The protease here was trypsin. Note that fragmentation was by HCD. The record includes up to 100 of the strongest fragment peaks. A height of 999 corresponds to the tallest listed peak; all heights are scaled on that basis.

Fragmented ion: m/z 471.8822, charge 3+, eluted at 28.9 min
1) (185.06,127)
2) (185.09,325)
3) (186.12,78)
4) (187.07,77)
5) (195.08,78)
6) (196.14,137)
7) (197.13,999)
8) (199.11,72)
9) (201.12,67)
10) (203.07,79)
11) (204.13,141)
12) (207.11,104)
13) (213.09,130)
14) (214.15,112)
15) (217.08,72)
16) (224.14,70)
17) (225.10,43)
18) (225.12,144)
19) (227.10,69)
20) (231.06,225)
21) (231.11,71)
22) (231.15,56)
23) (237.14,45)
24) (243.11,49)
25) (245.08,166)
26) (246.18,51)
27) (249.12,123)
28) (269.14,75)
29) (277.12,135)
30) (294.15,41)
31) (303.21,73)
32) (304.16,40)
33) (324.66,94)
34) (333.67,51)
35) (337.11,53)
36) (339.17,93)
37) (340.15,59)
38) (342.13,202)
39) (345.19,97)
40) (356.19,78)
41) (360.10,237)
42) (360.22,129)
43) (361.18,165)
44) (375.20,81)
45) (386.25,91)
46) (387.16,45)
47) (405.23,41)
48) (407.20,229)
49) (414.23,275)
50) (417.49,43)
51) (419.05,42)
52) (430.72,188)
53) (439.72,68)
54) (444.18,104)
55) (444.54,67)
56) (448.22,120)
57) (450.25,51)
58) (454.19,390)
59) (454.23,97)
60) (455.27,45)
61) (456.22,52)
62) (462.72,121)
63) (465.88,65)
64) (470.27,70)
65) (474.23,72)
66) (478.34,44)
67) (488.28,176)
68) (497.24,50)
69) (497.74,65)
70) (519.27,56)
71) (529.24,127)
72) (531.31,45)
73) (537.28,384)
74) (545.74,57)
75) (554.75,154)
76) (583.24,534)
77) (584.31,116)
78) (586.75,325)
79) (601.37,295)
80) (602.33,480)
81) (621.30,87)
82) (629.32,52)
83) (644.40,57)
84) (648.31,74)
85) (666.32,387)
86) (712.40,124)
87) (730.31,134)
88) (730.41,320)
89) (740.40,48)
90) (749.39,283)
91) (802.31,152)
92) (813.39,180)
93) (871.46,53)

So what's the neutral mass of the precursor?
M = (m/z − 1.00728) × 3 = 1412.625 Da.

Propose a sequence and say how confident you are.
QLDDEFESM[Oxidation]RK [0.99]

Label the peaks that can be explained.
a2 214.15
b2-H2O 224.14
b2-NH3 225.12
y4-CH4SO^2 237.14
y4^2 269.14
y2 303.21
y5-H2O^2 324.66
y5^2 333.67
b3-H2O 339.17
b3-NH3 340.15
DDE internal 360.10
y6-CH4SO^2 375.20
y3-CH4SO 386.25
y6^2 407.20
y3 450.25
b4-H2O 454.19
y7-H2O^2 462.72
prec-H2O^3 465.88
y8-CH4SO^2 497.24
y4-H2O 519.27
y8^2 529.24
y4 537.28
y9-CH4SO^2 554.75
b5-H2O 583.24
y9^2 586.75
y5-CH4SO 602.33
y5-H2O 648.31
y5 666.32
b6-H2O 730.31
y6-CH4SO 749.39
y6 813.39

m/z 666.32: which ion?
The peak at m/z 666.32 belongs to y5, i.e. the last 5 residues (ESMRK), charge 1+.

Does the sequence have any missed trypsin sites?
1, on the C-terminal side of R10.

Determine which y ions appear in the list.
y2, y3, y4, y5, y6, y8 and y9.